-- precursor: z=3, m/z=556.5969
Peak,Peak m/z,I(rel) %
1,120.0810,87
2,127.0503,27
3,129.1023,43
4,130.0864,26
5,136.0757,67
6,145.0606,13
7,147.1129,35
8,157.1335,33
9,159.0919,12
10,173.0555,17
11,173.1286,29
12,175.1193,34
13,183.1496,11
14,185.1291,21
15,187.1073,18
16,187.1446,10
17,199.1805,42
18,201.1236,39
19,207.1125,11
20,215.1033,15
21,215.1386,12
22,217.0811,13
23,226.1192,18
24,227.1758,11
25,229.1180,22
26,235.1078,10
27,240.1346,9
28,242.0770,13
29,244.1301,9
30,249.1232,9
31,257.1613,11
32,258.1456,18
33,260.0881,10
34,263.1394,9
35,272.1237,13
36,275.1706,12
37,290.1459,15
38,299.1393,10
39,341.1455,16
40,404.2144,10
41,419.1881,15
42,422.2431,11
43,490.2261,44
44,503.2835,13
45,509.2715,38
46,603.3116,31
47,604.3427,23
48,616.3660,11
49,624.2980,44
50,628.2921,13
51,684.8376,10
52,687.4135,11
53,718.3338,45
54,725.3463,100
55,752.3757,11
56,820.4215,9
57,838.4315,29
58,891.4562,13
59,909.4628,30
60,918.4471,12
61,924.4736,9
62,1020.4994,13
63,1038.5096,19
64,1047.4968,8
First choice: GDVDGSVEALTDSFQK (near certain)
Calculated monoisotopic mass: 1666.7686 Da | Precursor neutral mass: 1666.769 Da | Stretches of unproven order: G1-D2, D4-V7
Fragment matches:
147.1129 → y1
275.1706 → y2
422.2431 → y3
509.2715 → y4
624.2980 → y5
725.3463 → y6
838.4315 → y7
909.4628 → y8
1038.5096 → y9
173.0555 → b2
272.1237 → b3
129.1023 → y1-H2O
130.0864 → y1-NH3
257.1613 → y2-H2O
258.1456 → y2-NH3
820.4215 → y7-H2O
891.4562 → y8-H2O
1020.4994 → y9-H2O
145.0606 → a2
244.1301 → a3
242.0770 → DGS-H2O internal
260.0881 → DGS internal
120.0810 → imm(F)

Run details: Sample species: Maribacter sp. MAR_2009_72. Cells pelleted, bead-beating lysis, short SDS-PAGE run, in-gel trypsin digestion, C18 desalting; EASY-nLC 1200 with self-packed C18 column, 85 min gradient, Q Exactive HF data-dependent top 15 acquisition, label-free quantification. Experimental condition: strain: MAR_2009_72 (DSM 29384); material: cells; medium: HaHa_100V with 0.3 g/L casamino acids; treatment: galactose; dose: 2 g/L; time: harvest at OD600 0.25. The protease here was trypsin. For these measurements the instrument was Q Exactive HF and fragmentation was done by HCD.